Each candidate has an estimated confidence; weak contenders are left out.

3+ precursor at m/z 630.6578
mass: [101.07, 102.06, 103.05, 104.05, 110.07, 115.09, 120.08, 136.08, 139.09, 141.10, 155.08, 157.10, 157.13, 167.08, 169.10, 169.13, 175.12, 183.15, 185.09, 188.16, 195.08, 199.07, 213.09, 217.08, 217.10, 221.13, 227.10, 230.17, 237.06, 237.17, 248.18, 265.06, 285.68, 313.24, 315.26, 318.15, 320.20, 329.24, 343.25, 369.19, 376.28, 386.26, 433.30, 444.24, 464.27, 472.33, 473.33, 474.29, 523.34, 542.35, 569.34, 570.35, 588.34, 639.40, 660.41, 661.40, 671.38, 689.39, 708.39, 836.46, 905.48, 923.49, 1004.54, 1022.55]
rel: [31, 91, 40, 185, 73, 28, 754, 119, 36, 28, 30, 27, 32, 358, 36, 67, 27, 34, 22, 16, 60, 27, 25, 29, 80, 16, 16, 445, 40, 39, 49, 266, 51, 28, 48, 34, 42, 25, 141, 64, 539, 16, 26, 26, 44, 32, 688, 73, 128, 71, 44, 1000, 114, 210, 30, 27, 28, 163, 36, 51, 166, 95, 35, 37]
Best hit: [+229.1629]-IMNTFSVMPS[+79.9663]PK[+229.1629] (99%)
PTMs: a TMT 6/10/11-plex tag on the N-terminus, phosphorylation on S10 and a TMT 6/10/11-plex tag on K12 | Calculated mass: 1888.9598 Da | Mass error: -4.3 ppm | Explained intensity: 60% | Measured neutral mass: 1888.952 Da
Explained peaks: 376.28 y1 +K[+229.1629], 473.33 y2 +P, 237.17 y2^2+, 369.19 y4^2+ +PS[+79.9663], 343.25 b1 +[+229.1629]-I, 474.29 b2 +M, 588.34 b3 +N, 689.39 b4 +T, 836.46 b5 +F, 923.49 b6 +S, 1022.55 b7 +V, 542.35 y3-H3PO4, 639.40 y4-H3PO4, 320.20 y4-H3PO4^2+, 671.38 b4-H2O, 905.48 b6-H2O, 1004.54 b7-H2O, 315.26 a1, 661.40 a4, 237.06 int(PS[+79.9663]-CO), 265.06 int(PS[+79.9663]), 318.15 int(SVM), 104.05 immonium M, 120.08 immonium F, 230.17 tag ion

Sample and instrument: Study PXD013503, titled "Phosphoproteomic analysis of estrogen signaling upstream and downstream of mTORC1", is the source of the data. Species of origin: Homo sapiens. Conditions of this sample: strain: MCF-7; material: cells; mixed conditions: estrogen; estrogen plus rapamycin. MS used: Q Exactive.